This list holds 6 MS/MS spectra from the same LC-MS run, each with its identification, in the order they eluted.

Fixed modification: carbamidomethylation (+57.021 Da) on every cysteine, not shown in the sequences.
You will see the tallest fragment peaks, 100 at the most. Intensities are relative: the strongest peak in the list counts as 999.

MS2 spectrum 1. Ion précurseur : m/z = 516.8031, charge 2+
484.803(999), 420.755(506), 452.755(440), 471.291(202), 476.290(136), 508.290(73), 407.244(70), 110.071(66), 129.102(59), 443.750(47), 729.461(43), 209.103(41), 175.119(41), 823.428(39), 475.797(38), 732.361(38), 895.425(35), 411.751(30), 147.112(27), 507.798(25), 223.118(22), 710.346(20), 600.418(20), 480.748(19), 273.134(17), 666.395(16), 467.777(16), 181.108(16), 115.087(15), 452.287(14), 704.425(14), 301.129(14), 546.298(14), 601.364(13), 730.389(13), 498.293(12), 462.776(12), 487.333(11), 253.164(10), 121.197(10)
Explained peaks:
147.112: y1 +K
487.333: y4 +LAR
600.418: y5 +L
729.461: y6 +E
730.389: b6
443.750: b7++ +R
129.102: y1-H2O
666.395: b6-CH4SO
484.803: prec-CH4SO++
507.798: prec-H2O++
508.290: prec-NH3++
Assignment: M(+15.99)RELLARK, 0.90
Modified residues: oxidation on M1
Chemical formula: C43H81N15O12S
Calculated monoisotopic mass: 1031.5910 Da
Precursor error: +0.6 ppm
Matched intensity: 41%
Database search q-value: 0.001
Source protein: Stress-70 protein, mitochondrial (HSPA9, P38646)
Organism: Homo sapiens

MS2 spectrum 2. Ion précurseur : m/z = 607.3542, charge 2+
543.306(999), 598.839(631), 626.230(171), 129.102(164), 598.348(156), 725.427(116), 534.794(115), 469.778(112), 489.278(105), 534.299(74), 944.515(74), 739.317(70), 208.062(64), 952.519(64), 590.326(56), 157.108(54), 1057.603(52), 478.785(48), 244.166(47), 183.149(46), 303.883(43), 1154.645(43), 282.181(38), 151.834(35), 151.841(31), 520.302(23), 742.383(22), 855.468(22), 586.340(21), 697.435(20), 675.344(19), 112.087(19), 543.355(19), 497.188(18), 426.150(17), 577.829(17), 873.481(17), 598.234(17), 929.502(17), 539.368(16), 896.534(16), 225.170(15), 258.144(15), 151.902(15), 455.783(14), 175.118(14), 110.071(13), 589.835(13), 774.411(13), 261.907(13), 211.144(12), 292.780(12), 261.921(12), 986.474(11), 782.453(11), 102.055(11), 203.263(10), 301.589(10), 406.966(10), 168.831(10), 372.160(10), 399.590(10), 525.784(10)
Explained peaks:
489.278: y4
675.344: y6 +GE
774.411: y7 +V
873.481: y8 +V
944.515: y9 +A
1057.603: y10 +I
539.368: b5
725.427: b7 +GE
782.453: b8 +G
469.778: b9++ +R
534.299: b10++ +E
129.102: y1-H2O
258.144: y2-H2O
855.468: y8-H2O
520.302: y10-H2O++
525.784: b10-NH3++
697.435: a7
598.348: prec-H2O++
598.839: prec-NH3++
102.055: E immonium
112.087: R-NH3 immonium
Assignment: RIAVVGEGREK, 0.99
Modified residues: none
Chemical formula: C51H92N18O16
Calculated monoisotopic mass: 1212.6939 Da
Precursor error: -0.0 ppm
Matched intensity: 42%
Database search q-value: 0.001
Source protein: WD repeat-containing protein 1 (WDR1, O75083)
Organism: Homo sapiens

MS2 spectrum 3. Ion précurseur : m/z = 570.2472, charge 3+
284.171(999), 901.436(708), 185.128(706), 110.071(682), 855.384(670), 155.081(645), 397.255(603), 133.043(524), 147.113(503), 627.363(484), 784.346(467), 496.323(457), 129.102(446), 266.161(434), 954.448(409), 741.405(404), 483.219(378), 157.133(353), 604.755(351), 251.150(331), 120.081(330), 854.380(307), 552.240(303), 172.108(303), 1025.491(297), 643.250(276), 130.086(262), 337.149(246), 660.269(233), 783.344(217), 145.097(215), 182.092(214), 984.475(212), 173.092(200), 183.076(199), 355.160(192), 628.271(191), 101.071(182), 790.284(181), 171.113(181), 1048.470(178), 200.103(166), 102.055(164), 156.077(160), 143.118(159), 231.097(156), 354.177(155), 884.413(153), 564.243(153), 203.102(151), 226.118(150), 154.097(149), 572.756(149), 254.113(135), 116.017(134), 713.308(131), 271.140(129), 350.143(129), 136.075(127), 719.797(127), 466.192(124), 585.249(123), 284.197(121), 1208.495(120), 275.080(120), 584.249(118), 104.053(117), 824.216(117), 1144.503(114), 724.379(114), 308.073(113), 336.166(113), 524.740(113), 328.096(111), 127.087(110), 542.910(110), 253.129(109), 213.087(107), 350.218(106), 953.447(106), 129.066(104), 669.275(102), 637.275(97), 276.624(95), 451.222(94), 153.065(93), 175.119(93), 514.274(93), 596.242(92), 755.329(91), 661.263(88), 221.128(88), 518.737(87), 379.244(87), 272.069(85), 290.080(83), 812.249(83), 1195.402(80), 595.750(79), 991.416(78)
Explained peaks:
147.113: y1 +K
284.171: y2 +H
397.255: y3 +L
496.323: y4 +V
627.363: y5 +M
741.405: y6 +N
901.436: y7 +C
451.222: y7++
1048.470: y8 +M(+15.99)
524.740: y8++
1208.495: y9 +C
604.755: y9++
669.275: y10++ +E
719.797: y11++ +T
200.103: b2 +QA
271.140: b3 +A
661.263: b6 +TEC
129.102: y1-H2O
130.086: y1-NH3
266.161: y2-H2O
379.244: y3-H2O
724.379: y6-NH3
884.413: y7-NH3
984.475: y8-CH4SO
1144.503: y9-CH4SO
572.756: y9-CH4SO++
596.242: y9-NH3++
637.275: y10-CH4SO++
660.269: y10-H2O++
182.092: b2-H2O
183.076: b2-NH3
253.129: b3-H2O
254.113: b3-NH3
354.177: b4-H2O
355.160: b4-NH3
483.219: b5-H2O
643.250: b6-H2O
790.284: b7-H2O
1195.402: b10-H2O
101.071: a1
172.108: a2
564.243: prec-H2O+++
145.097: int(AT-CO)
155.081: int(AT-H2O)
173.092: int(AT)
203.102: int(TE-CO)
213.087: int(TE-H2O)
231.097: int(TE)
251.150: int(LH)
272.069: int(EC-H2O)
275.080: int(CN)
290.080: int(EC)
308.073: int(CM(+15.99))
350.218: int(VLH)
102.055: E immonium
104.053: M immonium
110.071: H immonium
133.043: C(cam) immonium
Assignment: QAATECM(+15.99)CNMVLHK, 0.99
Modified residues: oxidation on M7
Chemical formula: C67H113N21O23S4
Calculated monoisotopic mass: 1707.7201 Da
Precursor error: -0.2 ppm
Matched intensity: 64%
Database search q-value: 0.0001
Source protein: Protein unc-45 homolog B (UNC45B, Q8IWX7)
Organism: Homo sapiens
Likely also present: IAVAAQNCYK, 2+, precursor 569.29. Ions: b2 185.128, b3 284.197, y4 584.249, y6 783.344, y7 854.380, y8 953.447

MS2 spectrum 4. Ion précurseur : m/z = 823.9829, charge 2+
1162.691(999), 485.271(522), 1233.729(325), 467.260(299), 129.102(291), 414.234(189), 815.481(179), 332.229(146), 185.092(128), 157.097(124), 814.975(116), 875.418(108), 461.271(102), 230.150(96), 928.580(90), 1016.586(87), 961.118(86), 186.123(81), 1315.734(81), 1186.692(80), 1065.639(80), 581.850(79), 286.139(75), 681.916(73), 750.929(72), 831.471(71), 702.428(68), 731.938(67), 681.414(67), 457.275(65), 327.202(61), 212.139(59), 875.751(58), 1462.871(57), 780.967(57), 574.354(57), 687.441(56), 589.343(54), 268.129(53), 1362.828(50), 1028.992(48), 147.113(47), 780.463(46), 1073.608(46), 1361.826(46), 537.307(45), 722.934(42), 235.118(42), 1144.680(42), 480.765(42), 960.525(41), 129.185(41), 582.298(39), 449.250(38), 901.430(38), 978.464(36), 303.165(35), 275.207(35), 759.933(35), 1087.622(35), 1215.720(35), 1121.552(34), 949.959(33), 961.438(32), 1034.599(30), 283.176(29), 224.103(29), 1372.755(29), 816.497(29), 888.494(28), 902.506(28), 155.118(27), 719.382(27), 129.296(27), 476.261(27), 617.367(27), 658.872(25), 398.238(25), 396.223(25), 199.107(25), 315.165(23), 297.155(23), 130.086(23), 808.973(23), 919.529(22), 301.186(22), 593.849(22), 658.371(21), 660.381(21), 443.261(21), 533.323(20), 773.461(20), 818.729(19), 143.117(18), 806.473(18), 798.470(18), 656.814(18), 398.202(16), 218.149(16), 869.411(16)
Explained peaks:
147.113: y1 +K
275.207: y2 +K
332.229: y3 +G
461.271: y4 +E
574.354: y5 +I
687.441: y6 +L
928.580: y8 +LQ
1065.639: y9 +H
533.323: y9++
1162.691: y10 +P
581.850: y10++
1233.729: y11 +A
617.367: y11++
1361.826: y12 +K
681.414: y12++
1462.871: y13 +T
731.938: y13++
780.463: y14++ +P
185.092: b2 +SP
286.139: b3 +T
414.234: b4 +K
485.271: b5 +A
719.382: b7 +PH
960.525: b9 +LQ
480.765: b9++
1073.608: b10 +L
537.307: b10++
1186.692: b11 +I
593.849: b11++
1315.734: b12 +E
658.371: b12++
1372.755: b13 +G
750.929: b14++ +K
129.102: y1-H2O
130.086: y1-NH3
443.261: y4-H2O
798.470: y7-NH3
1144.680: y10-H2O
1215.720: y11-H2O
722.934: y13-H2O++
268.129: b3-H2O
396.223: b4-H2O
467.260: b5-H2O
157.097: a2
457.275: a5
814.975: prec-H2O++
186.123: int(GK)
199.107: int(PT)
212.139: int(TK-H2O)
230.150: int(TK)
235.118: int(PH)
283.176: int(TKA-H2O)
297.155: int(EGK-H2O)
301.186: int(TKA)
315.165: int(EGK)
327.202: int(PTK)
398.238: int(PTKA)
476.261: int(PHLQ)
589.343: int(PHLQL)
702.428: int(PHLQLI)
658.872: b12++ M+1
681.916: y12++ M+1
780.967: y14++ M+1
815.481: prec-H2O++ M+1
1362.828: y12 M+1
Assignment: SPTKAPHLQLIEGKK, 0.99
Modified residues: none
Chemical formula: C74H127N21O21
Calculated monoisotopic mass: 1645.9515 Da
Precursor error: -0.2 ppm
Matched intensity: 82%
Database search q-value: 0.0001
Source protein: Band 4.1-like protein 2 (EPB41L2, O43491)
Organism: Homo sapiens

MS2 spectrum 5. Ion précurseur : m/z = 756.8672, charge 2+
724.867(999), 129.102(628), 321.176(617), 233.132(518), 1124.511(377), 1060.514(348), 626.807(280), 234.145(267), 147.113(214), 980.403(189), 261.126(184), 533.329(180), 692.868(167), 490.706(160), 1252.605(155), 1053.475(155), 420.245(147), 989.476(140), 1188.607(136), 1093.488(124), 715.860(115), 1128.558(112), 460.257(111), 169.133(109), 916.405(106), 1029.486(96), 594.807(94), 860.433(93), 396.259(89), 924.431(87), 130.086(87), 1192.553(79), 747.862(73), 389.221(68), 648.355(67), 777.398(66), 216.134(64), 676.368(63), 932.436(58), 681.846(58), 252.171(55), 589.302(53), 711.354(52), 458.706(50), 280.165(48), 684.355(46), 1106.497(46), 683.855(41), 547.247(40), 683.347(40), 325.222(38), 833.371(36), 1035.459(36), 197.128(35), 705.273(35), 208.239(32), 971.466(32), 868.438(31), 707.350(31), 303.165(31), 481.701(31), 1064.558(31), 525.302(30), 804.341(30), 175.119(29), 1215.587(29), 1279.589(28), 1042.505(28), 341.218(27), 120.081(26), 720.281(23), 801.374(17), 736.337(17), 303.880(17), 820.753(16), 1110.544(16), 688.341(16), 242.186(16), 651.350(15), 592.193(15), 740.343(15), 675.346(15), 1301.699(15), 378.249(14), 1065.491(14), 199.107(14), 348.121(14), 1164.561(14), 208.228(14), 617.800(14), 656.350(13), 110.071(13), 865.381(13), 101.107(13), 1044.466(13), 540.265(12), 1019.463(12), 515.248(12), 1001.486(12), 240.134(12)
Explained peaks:
147.113: y1 +K
234.145: y2 +S
321.176: y3 +S
420.245: y4 +V
533.329: y5 +L
648.355: y6 +D
777.398: y7 +E
924.431: y8 +M(+15.99)
1053.475: y9 +E
1124.511: y10 +A
1252.605: y11 +K
626.807: y11++
683.347: y12++ +L
261.126: b2 +M(+15.99)L
389.221: b3 +K
460.257: b4 +A
589.302: b5 +E
736.337: b6 +M(+15.99)
865.381: b7 +E
980.403: b8 +D
490.706: b8++
1093.488: b9 +L
547.247: b9++
1192.553: b10 +V
1279.589: b11 +S
129.102: y1-H2O
130.086: y1-NH3
216.134: y2-H2O
303.165: y3-H2O
860.433: y8-CH4SO
989.476: y9-CH4SO
1035.459: y9-H2O
1060.514: y10-CH4SO
1106.497: y10-H2O
1188.607: y11-CH4SO
594.807: y11-CH4SO++
617.800: y11-H2O++
1301.699: y12-CH4SO
651.350: y12-CH4SO++
197.128: b2-CH4SO
325.222: b3-CH4SO
396.259: b4-CH4SO
525.302: b5-CH4SO
801.374: b7-CH4SO
916.405: b8-CH4SO
481.701: b8-H2O++
1029.486: b9-CH4SO
1128.558: b10-CH4SO
1215.587: b11-CH4SO
233.132: a2
1065.491: a9
1164.561: a10
724.867: prec-CH4SO++
747.862: prec-H2O++
242.186: int(LK)
348.121: int(AEM(+15.99))
101.107: K immonium
683.855: y12++ M+1
684.355: y12++ M+2
Assignment: M(+15.99)LKAEM(+15.99)EDLVSSK, 0.99
Modified residues: oxidation on M1 and oxidation on M6
Chemical formula: C62H109N15O24S2
Calculated monoisotopic mass: 1511.7211 Da
Precursor error: -0.8 ppm
Matched intensity: 85%
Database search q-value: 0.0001
Source protein: Myosin-11 (MYH11, P35749)
Organism: Homo sapiens

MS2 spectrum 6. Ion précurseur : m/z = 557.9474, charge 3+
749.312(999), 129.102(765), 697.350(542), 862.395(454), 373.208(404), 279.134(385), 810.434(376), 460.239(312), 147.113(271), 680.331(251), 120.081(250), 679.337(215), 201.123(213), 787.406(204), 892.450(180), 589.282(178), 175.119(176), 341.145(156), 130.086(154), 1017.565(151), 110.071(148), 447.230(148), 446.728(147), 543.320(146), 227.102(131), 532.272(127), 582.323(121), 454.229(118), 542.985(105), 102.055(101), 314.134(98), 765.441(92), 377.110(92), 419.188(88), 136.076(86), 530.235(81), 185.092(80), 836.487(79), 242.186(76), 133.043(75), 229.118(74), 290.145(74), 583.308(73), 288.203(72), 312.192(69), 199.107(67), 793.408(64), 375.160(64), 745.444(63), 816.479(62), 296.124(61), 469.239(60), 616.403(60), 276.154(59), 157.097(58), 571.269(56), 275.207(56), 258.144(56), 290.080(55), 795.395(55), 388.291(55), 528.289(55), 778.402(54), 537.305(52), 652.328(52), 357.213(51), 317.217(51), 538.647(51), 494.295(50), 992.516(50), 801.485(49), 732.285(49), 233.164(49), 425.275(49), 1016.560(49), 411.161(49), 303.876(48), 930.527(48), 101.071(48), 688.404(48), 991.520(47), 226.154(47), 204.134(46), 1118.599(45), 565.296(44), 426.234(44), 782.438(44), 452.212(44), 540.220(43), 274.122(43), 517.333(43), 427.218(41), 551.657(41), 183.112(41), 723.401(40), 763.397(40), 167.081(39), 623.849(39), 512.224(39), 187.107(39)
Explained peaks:
147.113: y1 +K
276.154: y2 +E
373.208: y3 +P
187.107: y3++
460.239: y4 +S
589.282: y5 +E
749.312: y6 +C
375.160: y6++
862.395: y7 +L
229.118: b2 +DL
357.213: b3 +K
583.308: b5 +PE
697.350: b6 +N
810.434: b7 +I
129.102: y1-H2O
130.086: y1-NH3
258.144: y2-H2O
571.269: y5-H2O
732.285: y6-NH3
565.296: b5-H2O
679.337: b6-H2O
680.331: b6-NH3
793.408: b7-NH3
201.123: a2
782.438: a7
157.097: int(SP-CO)
167.081: int(SP-H2O)
185.092: int(SP)
199.107: int(PE-CO)
226.154: int(KP)
227.102: int(PE)
242.186: int(LK)
274.122: int(LC)
290.080: int(CE)
296.124: int(ESP-H2O)
314.134: int(ESP)
341.145: int(PEN)
377.110: int(CES)
454.229: int(PENI)
469.239: int(KPEN)
102.055: E immonium
133.043: C(cam) immonium
Assignment: DLKPENILCESPEK, 0.99
Modified residues: only the fixed ones
Chemical formula: C71H118N18O26S
Calculated monoisotopic mass: 1670.8185 Da
Precursor error: +1.1 ppm
Matched intensity: 60%
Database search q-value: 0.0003
Source protein: MAP kinase-interacting serine/threonine-protein kinase 1 (MKNK1, Q9BUB5)
Organism: Homo sapiens

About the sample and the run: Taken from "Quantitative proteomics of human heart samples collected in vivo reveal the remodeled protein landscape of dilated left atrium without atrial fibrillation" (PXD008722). Origin (species): Homo sapiens. Recorded for this sample: material: right atrium biopsy; clinical group: mitral valve regurgitation; fraction: 12. Digest: trypsin. Recorded with HCD fragmentation (instrument: Q Exactive).